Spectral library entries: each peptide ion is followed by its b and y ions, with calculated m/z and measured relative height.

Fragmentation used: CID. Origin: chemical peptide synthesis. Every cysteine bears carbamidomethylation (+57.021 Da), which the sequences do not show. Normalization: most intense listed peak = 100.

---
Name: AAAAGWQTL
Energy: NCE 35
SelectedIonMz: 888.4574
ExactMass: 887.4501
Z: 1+
peaks:
  285.156: 2  # b4
  342.177: 6  # b5
  361.208: 7  # y3
  528.257: 90  # b6
  547.287: 8  # y4
  604.309: 7  # y5
  656.315: 96  # b7
  675.346: 41  # y6
  746.383: 43  # y7
  757.363: 100  # b8

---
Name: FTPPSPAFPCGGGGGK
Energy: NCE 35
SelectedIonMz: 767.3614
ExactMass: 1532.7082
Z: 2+
peaks:
  643.303: 100  # y14++
  689.304: 2  # y8
  845.419: 1  # b8
  1004.462: 2  # y11
  1188.547: 1  # y13

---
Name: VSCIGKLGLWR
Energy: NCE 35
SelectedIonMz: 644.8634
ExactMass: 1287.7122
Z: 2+
peaks:
  347.138: 10  # b3
  361.198: 10  # y2
  386.745: 3  # y6++
  415.256: 2  # y7++
  460.222: 5  # b4
  471.798: 9  # y8++
  474.282: 6  # y3
  517.244: 4  # b5
  531.304: 47  # y4
  551.813: 64  # y9++
  557.807: 3  # b10++
  595.329: 64  # y10++
  758.423: 22  # b7
  772.483: 18  # y6
  815.444: 4  # b8
  829.504: 100  # y7
  928.528: 7  # b9
  942.588: 30  # y8
  1102.619: 7  # y9
  1114.608: 6  # b10
  1189.651: 1  # y10

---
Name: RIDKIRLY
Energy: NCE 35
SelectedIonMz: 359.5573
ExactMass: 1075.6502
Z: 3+
peaks:
  135.600: 28  # b2++
  182.081: 28  # y1
  226.137: 19  # y3++
  270.192: 25  # b2
  282.679: 41  # y4++
  295.165: 9  # y2
  313.703: 22  # b5++
  346.726: 100  # y5++
  385.219: 100  # b3
  391.753: 19  # b6++
  448.295: 75  # b7++
  451.266: 66  # y3
  513.314: 50  # b4
  564.350: 66  # y4

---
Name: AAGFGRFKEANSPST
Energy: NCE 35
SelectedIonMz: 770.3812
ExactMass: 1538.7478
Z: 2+
peaks:
  304.150: 53  # y3
  347.171: 3  # b4
  391.182: 22  # y4
  418.232: 2  # b8++
  482.754: 2  # b9++
  505.225: 4  # y5
  518.272: 5  # b10++
  560.294: 26  # b6
  568.788: 4  # y10++
  575.294: 13  # b11++
  576.262: 12  # y6
  597.299: 7  # y11++
  618.810: 30  # b12++
  667.336: 30  # b13++
  670.833: 13  # y12++
  699.344: 51  # y13++
  705.305: 14  # y7
  707.362: 18  # b7
  710.852: 60  # b14++
  734.863: 11  # y14++
  833.400: 12  # y8
  835.457: 87  # b8
  964.500: 61  # b9
  980.468: 11  # y9
  1035.537: 46  # b10
  1136.569: 3  # y10
  1149.580: 75  # b11
  1193.591: 13  # y11
  1236.612: 100  # b12
  1397.681: 3  # y13

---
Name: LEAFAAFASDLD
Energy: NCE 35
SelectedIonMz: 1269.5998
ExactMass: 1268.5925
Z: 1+
peaks:
  461.239: 1  # b4
  532.277: 3  # b5
  603.314: 10  # b6
  667.293: 14  # y6
  738.330: 10  # y7
  750.382: 21  # b7
  809.368: 4  # y8
  821.419: 35  # b8
  908.451: 12  # b9
  956.436: 5  # y9
  1023.478: 70  # b10
  1027.473: 5  # y10
  1136.562: 100  # b11
  1156.516: 2  # y11

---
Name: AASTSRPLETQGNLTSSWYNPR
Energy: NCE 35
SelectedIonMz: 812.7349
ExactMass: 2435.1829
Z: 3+
peaks:
  272.172: 15  # y2
  368.182: 1  # y5++
  386.215: 20  # y3
  457.241: 2  # b9++
  505.738: 2  # y8++
  507.764: 2  # b10++
  549.278: 38  # y4
  562.280: 4  # y9++
  571.794: 4  # b11++
  574.294: 10  # b6
  600.304: 5  # b12++
  619.302: 2  # y10++
  647.812: 6  # y11++
  657.326: 11  # b13++
  711.842: 5  # y12++
  713.868: 100  # b14++
  735.357: 28  # y5
  762.365: 10  # y13++
  764.392: 59  # b15++
  784.431: 8  # b8
  822.389: 23  # y6
  826.887: 1  # y14++
  851.424: 11  # b17++
  909.421: 52  # y7
  913.474: 14  # b9
  931.955: 13  # y16++
  944.463: 29  # b18++
  1010.006: 2  # y17++
  1010.469: 64  # y8
  1014.521: 3  # b10
  1025.995: 50  # b19++
  1053.522: 4  # y18++
  1083.016: 85  # b20++
  1104.046: 3  # y19++
  1123.553: 6  # y9
  1131.543: 2  # b21++
  1142.580: 6  # b11
  1147.562: 5  # y20++
  1199.601: 3  # b12
  1237.596: 2  # y10
  1294.617: 4  # y11
  1313.644: 3  # b13
  1426.729: 2  # b14

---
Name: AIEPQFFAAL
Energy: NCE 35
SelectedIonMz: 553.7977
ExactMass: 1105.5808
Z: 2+
peaks:
  185.128: 5  # b2
  203.139: 10  # y2
  274.176: 8  # y3
  314.171: 13  # b3
  411.224: 3  # b4
  421.245: 76  # y4
  539.282: 27  # b5
  568.313: 25  # y5
  686.351: 100  # b6
  793.424: 38  # y7
  833.419: 23  # b7
  904.456: 29  # b8
  922.467: 2  # y8
  975.493: 30  # b9

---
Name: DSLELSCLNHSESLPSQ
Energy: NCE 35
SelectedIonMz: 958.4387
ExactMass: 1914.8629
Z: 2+
peaks:
  331.161: 29  # y3
  444.245: 12  # y4
  445.193: 4  # b4
  531.277: 2  # y5
  556.273: 1  # y10++
  628.782: 2  # b11++
  645.309: 2  # b6
  679.804: 2  # y12++
  736.820: 4  # b13++
  747.352: 2  # y7
  793.362: 7  # b14++
  800.867: 15  # y14++
  805.340: 1  # b7
  841.888: 5  # b15++
  857.409: 2  # y15++
  884.411: 20  # y8
  885.404: 25  # b16++
  900.925: 18  # y16++
  918.424: 6  # b8
  998.454: 1  # y9
  1032.467: 1  # b9
  1111.538: 1  # y10
  1169.526: 2  # b10
  1271.568: 2  # y11
  1358.600: 1  # y12
  1385.600: 5  # b12
  1471.685: 15  # y13
  1472.632: 9  # b13
  1585.716: 100  # b14
  1769.801: 2  # b16

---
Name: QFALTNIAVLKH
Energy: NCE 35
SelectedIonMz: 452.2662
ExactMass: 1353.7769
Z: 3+
peaks:
  156.077: 31  # y1
  199.132: 2  # y3++
  248.666: 12  # y4++
  276.134: 8  # b2
  284.172: 21  # y2
  340.726: 8  # y6++
  397.256: 38  # y3
  460.255: 2  # b4
  496.324: 42  # y4
  504.814: 50  # y9++
  540.332: 100  # y10++
  561.303: 2  # b5
  567.361: 60  # y5
  600.361: 8  # b11++
  613.866: 8  # y11++
  675.346: 4  # b6
  680.445: 12  # y6